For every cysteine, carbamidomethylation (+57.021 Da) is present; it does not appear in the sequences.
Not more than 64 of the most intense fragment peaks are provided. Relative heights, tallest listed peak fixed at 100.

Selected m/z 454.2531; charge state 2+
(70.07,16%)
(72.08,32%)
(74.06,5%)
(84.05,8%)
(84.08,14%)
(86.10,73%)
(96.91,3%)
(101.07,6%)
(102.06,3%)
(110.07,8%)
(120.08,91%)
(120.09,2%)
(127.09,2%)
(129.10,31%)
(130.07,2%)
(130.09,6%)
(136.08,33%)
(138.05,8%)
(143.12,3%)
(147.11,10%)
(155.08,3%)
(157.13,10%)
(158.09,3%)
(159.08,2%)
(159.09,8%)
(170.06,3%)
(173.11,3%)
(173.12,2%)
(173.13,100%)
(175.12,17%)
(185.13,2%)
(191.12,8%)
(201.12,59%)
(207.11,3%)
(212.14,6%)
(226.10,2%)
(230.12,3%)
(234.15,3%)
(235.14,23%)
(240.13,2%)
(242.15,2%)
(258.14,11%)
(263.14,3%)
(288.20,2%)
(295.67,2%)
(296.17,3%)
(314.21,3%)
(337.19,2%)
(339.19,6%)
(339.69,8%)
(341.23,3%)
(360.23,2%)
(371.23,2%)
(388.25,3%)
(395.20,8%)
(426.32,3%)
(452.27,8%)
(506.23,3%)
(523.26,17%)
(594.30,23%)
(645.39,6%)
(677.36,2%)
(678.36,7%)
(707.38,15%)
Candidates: {"SLLAQGYR": "99%"}
Mass error: -0.7 ppm; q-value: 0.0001; Neutral mass: 906.492 Da; Stretches of unproven order: S1-L2, G6-Y7
Interpreted peaks:
| m/z | ion |
|---|---|
| 84.05 | immonium Q-17 |
| 86.10 | immonium L/I |
| 101.07 | immonium Q |
| 136.08 | immonium Y |
| 157.13 | internal-LA-28 |
| 158.09 | y1-17 |
| 173.13 | a2 |
| 175.12 | y1 |
| 185.13 | internal-LA |
| 201.12 | b2 |
| 314.21 | b3 |
| 395.20 | y3 |
| 506.23 | y4-17 |
| 523.26 | y4 |
| 594.30 | y5 |
| 707.38 | y6 |

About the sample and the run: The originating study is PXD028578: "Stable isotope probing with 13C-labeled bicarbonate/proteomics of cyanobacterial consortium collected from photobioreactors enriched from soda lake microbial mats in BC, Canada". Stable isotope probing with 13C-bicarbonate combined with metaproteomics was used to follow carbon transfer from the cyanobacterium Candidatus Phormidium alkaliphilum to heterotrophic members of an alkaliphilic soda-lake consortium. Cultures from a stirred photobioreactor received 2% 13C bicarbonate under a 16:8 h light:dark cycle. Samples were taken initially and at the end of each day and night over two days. Sample conditions: organism: cyanobacterial consortium (Candidatus Phormidium alkaliphilum with heterotrophic bacteria); material: cell pellet; treatment: 13C-bicarbonate (2% 13C); setting: stirred photobioreactor, 16:8 h light:dark. Proteolysis was carried out with trypsin. Setup: Q Exactive, HCD.